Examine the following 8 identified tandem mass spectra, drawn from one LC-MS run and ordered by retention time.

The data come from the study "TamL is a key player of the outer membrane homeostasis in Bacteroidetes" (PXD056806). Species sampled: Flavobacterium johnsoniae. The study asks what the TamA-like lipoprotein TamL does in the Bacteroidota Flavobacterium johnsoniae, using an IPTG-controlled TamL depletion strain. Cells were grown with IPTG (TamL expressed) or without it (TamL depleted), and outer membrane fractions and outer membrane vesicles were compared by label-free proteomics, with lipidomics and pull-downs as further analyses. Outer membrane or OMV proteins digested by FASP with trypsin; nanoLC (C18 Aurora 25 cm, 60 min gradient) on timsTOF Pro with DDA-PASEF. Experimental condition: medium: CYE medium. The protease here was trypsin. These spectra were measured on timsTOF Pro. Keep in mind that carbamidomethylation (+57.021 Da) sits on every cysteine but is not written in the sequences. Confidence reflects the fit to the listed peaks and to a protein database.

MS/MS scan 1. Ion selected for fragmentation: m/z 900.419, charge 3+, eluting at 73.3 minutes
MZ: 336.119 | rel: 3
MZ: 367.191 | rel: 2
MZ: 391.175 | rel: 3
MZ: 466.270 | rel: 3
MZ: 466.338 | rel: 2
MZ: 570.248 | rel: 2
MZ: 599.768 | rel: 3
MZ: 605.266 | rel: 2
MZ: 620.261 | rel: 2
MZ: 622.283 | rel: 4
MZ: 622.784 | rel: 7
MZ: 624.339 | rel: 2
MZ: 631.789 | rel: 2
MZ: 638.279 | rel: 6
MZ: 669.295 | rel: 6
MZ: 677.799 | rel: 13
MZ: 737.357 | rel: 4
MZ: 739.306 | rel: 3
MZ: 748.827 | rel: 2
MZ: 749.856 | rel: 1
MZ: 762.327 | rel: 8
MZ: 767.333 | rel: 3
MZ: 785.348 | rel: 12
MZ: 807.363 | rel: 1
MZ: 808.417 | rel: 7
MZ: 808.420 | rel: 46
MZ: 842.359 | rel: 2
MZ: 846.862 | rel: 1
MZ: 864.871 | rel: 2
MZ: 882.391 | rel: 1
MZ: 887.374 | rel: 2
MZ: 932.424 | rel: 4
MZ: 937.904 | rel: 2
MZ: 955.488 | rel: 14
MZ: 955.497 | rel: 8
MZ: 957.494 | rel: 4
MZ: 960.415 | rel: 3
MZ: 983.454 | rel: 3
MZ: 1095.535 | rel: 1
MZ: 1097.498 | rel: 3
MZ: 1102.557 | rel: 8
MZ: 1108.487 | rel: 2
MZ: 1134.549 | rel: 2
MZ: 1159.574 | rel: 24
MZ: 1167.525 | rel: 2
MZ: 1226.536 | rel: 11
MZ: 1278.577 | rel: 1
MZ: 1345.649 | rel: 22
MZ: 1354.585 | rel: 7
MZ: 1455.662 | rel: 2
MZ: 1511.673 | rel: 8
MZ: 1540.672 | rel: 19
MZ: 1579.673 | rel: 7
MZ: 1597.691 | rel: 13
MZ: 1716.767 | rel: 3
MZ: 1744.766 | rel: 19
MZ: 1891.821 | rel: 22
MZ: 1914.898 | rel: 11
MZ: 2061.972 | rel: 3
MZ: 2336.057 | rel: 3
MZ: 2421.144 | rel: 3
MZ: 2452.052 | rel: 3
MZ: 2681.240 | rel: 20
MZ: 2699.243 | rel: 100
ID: YDGSSKFPTNEQWGFFPSASVGYK, probability 99%
Theoretical neutral mass: 2698.2340 Da
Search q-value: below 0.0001
Assigned peaks: 2699.243 [prec]; 808.420 [y8]; 1159.574 [y11]; 1345.649 [y12]; 1891.821 [b16]; 1540.672 [b13]; 1744.766 [b15]; 955.488 [y9]; 677.799 [b12 2+]; 1597.691 [b14]; 785.348 [b7]; 1914.898 [y17]; 1226.536 [b11]; 1102.557 [y10]; 762.327 [b13-NH3 2+]; 1579.673 [b14-H2O]; 1354.585 [b12]; 638.279 [b6]; 669.295 [b12-NH3 2+]; 737.357 [y13 2+]; 336.119 [b3]; 767.333 [b7-H2O]; 2061.972 [y18]; 391.175 [int WGF]; 2421.144 [y22]; 1716.767 [a15]; 1097.498 [b10]; 983.454 [b9]; 466.270 [y4]; 570.248 [int PTNEQ]; 624.339 [y6]; 367.191 [y3]; 620.261 [b6-H2O]; 1108.487 [b20-H2O 2+]; 605.266 [b11-NH3 2+]; 937.904 [b16-NH3 2+]; 1095.535 [y19 2+]; 882.391 [b8]

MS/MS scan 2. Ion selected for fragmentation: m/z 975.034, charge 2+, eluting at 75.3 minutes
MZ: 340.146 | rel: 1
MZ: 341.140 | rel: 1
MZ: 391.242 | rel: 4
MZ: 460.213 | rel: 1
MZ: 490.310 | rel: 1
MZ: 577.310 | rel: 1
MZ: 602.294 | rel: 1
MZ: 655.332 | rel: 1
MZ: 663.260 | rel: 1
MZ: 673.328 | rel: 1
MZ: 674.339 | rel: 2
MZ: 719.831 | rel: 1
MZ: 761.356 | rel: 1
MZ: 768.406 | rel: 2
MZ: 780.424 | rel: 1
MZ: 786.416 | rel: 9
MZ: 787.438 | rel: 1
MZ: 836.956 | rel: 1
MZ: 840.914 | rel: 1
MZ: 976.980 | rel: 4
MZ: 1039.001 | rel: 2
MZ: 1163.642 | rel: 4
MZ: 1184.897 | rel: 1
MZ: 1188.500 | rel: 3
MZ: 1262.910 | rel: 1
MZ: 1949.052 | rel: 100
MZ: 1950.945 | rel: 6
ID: KSWEAAIPVYNSIVLMK, probability 90%
Theoretical neutral mass: 1948.0492 Da
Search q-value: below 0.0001
Assigned peaks: 1949.052 [prec]; 786.416 [b7]; 1163.642 [y10]; 391.242 [y3]; 768.406 [b7-H2O]; 673.328 [b6]; 787.438 [y7-NH3]; 490.310 [y4]; 602.294 [b5]; 655.332 [b6-H2O]

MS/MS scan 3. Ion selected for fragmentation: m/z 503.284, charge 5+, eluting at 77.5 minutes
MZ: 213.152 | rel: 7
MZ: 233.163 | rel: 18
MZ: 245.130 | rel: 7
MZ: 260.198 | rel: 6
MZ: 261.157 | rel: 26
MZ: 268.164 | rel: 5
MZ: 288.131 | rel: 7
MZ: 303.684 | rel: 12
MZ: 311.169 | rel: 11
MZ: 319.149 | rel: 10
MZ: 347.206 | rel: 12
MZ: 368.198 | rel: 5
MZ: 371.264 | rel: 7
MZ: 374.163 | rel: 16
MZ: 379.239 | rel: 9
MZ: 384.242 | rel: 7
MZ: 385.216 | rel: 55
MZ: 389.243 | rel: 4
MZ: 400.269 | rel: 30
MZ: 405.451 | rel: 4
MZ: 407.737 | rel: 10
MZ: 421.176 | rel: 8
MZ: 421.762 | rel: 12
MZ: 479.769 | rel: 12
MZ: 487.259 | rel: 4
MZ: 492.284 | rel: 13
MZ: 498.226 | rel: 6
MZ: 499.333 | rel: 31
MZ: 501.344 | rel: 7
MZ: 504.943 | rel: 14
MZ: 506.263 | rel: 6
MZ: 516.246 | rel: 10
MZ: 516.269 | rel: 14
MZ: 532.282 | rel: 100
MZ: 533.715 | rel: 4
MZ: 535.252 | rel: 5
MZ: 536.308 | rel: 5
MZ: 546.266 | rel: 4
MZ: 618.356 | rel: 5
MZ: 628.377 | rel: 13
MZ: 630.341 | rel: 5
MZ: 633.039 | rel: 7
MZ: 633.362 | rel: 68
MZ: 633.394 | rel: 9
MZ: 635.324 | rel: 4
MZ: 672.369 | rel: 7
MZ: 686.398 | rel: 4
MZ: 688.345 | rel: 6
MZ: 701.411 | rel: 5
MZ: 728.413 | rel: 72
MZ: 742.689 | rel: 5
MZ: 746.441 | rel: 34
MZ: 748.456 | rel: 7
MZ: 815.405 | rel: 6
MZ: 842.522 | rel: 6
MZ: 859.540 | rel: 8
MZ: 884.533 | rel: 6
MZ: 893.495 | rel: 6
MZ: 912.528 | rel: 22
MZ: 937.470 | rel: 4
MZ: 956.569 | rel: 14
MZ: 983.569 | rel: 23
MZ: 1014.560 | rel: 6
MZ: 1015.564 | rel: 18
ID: RLDFPVLAAPAVTFGDITEVPKR, probability 90%
Theoretical neutral mass: 2511.3849 Da
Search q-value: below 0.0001
Assigned peaks: 532.282 [b4]; 728.413 [b6]; 385.216 [b3]; 499.333 [y4]; 400.269 [y3]; 983.569 [b9]; 912.528 [b8]; 628.377 [y5]; 492.284 [b9 2+]; 421.762 [y7 2+]; 311.169 [int AAPA]; 245.130 [int FP]; 672.369 [y12-H2O 2+]; 1014.560 [y9]; 884.533 [a8]; 842.522 [y7]; 368.198 [b3-NH3]; 268.164 [int PAV]

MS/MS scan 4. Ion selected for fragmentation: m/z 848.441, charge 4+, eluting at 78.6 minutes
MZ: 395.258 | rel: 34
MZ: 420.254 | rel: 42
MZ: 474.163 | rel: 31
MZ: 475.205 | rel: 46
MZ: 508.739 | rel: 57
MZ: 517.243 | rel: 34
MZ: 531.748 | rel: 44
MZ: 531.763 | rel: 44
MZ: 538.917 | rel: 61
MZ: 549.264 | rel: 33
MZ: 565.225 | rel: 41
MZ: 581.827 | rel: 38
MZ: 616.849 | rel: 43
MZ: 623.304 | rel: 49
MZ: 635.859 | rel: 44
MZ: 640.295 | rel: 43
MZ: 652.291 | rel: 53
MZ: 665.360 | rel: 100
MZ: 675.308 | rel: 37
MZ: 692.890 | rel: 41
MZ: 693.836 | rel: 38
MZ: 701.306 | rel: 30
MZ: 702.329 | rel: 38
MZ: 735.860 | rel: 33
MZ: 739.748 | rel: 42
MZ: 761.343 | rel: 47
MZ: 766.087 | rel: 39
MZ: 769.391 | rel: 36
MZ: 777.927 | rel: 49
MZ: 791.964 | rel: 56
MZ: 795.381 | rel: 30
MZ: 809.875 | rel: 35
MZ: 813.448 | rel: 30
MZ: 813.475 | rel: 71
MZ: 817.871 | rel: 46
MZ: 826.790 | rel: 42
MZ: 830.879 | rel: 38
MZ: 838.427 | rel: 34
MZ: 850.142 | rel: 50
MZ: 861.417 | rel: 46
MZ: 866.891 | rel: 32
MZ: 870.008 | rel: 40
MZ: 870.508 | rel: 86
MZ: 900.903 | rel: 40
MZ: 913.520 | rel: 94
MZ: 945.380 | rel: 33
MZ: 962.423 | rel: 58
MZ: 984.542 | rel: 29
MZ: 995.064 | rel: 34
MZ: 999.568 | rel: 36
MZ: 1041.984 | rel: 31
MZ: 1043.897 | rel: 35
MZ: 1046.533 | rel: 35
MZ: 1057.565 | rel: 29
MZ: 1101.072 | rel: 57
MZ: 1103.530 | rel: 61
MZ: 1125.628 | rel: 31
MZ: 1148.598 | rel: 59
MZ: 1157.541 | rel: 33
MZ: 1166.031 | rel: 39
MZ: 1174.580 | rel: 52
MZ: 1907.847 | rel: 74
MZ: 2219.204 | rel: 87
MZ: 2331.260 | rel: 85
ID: NFDKDNIDVLNNYSIAGLNPDDIKDITILK, probability 90%
Theoretical neutral mass: 3389.7355 Da
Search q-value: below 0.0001
Assigned peaks: 913.520 [y17 2+]; 962.423 [b8]; 1174.580 [b10]; 777.927 [y14 2+]; 817.871 [b14-H2O 2+]; 635.859 [y11 2+]; 692.890 [y12 2+]; 870.008 [y16 2+]; 1043.897 [y28 3+]; 995.064 [y18 2+]; 945.380 [b8-NH3]; 1157.541 [b10-NH3]; 813.448 [y15 2+]

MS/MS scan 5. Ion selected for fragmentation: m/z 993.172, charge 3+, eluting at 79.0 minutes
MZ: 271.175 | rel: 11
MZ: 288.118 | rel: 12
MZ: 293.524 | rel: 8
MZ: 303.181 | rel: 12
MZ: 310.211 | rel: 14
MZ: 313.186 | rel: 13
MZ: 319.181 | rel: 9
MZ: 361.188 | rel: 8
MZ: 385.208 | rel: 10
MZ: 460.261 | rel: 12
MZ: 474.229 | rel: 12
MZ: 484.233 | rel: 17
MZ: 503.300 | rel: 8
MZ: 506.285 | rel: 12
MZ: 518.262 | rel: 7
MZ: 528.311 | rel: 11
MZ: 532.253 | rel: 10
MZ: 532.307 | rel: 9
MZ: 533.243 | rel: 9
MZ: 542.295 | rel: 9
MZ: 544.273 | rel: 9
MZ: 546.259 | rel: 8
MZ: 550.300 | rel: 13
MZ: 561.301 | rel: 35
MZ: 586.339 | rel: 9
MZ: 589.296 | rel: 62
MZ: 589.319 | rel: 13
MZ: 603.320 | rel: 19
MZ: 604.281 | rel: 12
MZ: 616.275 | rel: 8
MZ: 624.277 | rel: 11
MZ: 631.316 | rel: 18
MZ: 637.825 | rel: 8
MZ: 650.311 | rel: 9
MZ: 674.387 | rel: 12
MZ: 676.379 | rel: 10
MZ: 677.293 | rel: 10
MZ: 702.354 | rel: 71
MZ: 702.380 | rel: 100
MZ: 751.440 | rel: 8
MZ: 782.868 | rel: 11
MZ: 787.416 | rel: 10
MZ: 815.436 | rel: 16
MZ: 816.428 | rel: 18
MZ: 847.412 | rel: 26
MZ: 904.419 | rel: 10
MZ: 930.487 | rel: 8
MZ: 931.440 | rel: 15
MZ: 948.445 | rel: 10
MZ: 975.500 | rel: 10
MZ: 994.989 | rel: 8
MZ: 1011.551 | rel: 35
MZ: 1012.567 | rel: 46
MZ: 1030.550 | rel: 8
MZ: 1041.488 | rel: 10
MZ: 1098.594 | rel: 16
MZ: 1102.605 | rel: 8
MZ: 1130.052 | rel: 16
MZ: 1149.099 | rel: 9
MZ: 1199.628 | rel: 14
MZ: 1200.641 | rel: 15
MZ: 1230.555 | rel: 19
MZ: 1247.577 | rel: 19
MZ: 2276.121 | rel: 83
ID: VFAAAEIPVMEGYGLTETSPVIAVNDQR, probability 90%
Theoretical neutral mass: 2976.4903 Da
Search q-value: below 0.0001
Assigned peaks: 702.380 [b7]; 2276.121 [b22]; 702.354 [y6]; 589.296 [b6]; 561.301 [a6]; 1011.551 [y9]; 631.316 [y5]; 815.436 [y7]; 1130.052 [y21-NH3 2+]; 1098.594 [y10]; 1200.641 [y11 isotope]; 1199.628 [y11]; 310.211 [int IPV]; 460.261 [b5]; 674.387 [a7]; 303.181 [y2]; 506.285 [y9 2+]; 385.208 [int AAEI]; 532.253 [y4]; 677.293 [int PVMEGY]; 361.188 [int FAAA]

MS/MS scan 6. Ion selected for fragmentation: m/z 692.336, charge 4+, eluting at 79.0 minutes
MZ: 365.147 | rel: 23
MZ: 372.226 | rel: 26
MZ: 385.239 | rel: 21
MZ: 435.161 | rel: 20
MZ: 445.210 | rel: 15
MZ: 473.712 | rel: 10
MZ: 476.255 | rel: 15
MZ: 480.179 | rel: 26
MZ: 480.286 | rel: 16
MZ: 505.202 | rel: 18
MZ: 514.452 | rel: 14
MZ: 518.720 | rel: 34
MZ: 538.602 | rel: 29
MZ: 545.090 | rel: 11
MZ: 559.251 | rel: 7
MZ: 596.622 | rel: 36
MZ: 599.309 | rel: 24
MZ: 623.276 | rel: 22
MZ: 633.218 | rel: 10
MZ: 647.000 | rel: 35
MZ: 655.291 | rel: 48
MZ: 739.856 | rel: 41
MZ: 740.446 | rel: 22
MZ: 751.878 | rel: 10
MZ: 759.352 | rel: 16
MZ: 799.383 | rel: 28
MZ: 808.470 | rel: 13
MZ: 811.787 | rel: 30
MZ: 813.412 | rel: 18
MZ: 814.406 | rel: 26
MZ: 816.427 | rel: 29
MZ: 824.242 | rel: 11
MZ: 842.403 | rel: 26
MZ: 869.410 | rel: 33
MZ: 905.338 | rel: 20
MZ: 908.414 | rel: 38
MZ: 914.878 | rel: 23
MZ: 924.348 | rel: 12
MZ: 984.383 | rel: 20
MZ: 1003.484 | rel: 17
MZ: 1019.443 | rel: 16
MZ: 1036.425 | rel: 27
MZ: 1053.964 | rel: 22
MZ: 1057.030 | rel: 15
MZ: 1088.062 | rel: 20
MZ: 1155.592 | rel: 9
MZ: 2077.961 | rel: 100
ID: NSYDNTNNIVESFLNWDKTLGGHK, probability 90%
Theoretical neutral mass: 2765.3045 Da
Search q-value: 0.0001
Assigned peaks: 816.427 [y14 2+]; 1036.425 [b9]; 480.179 [b4]; 365.147 [b3]; 740.446 [y7]; 905.338 [b8-H2O]; 751.878 [y13 2+]; 1155.592 [y10]

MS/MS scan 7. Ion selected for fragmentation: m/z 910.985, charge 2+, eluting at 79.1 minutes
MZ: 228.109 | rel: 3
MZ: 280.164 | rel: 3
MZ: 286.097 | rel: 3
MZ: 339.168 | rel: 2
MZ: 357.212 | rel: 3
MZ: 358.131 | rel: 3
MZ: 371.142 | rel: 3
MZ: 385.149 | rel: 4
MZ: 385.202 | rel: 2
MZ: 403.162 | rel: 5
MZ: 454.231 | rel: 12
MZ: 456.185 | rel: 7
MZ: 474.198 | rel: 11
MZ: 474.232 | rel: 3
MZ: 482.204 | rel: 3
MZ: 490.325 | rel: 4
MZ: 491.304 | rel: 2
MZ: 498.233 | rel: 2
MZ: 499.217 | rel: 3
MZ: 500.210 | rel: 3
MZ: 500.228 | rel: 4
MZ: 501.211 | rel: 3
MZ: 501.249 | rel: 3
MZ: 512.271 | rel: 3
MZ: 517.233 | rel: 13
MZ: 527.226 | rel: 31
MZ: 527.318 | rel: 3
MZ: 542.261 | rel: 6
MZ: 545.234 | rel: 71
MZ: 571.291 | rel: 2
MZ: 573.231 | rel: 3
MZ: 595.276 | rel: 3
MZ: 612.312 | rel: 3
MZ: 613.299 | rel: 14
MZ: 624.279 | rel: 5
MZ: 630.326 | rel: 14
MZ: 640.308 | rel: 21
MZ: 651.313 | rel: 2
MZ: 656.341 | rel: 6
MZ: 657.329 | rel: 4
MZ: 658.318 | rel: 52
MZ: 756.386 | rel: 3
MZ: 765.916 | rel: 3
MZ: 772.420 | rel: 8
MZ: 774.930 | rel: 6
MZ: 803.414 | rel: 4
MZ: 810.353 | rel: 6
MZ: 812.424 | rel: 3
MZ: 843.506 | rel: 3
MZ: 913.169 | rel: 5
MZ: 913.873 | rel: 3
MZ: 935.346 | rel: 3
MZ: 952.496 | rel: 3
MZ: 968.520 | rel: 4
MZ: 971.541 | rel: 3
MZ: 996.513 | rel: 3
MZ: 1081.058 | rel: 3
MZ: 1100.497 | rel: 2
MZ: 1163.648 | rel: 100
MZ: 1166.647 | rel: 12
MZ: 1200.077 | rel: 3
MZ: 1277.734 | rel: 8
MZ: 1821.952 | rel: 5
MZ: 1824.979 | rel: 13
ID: SWEAAIPVYNSIVLMK, probability 90%
Theoretical neutral mass: 1819.9542 Da
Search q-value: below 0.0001
Assigned peaks: 1163.648 [y10]; 545.234 [b5]; 658.318 [b6]; 527.226 [b5-H2O]; 640.308 [b6-H2O]; 630.326 [a6]; 474.198 [b4]; 456.185 [b4-H2O]; 403.162 [b3]; 385.149 [b3-H2O]; 474.232 [int PVYN]; 765.916 [y14-NH3 2+]

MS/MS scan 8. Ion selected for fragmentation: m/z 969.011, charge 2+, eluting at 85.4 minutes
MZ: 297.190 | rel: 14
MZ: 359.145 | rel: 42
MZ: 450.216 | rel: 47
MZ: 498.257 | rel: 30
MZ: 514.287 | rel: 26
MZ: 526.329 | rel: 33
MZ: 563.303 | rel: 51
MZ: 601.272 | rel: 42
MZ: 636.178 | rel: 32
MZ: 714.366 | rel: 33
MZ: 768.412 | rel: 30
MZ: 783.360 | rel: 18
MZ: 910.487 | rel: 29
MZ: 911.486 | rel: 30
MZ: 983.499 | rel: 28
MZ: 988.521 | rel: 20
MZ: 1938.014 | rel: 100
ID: LGTAEEIAELVTFLSSEK, probability 90%
Theoretical neutral mass: 1936.0041 Da
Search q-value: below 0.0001
Assigned peaks: 563.303 [y5]; 450.216 [y4]; 714.366 [b7]; 911.486 [y8 isotope]; 910.487 [y8]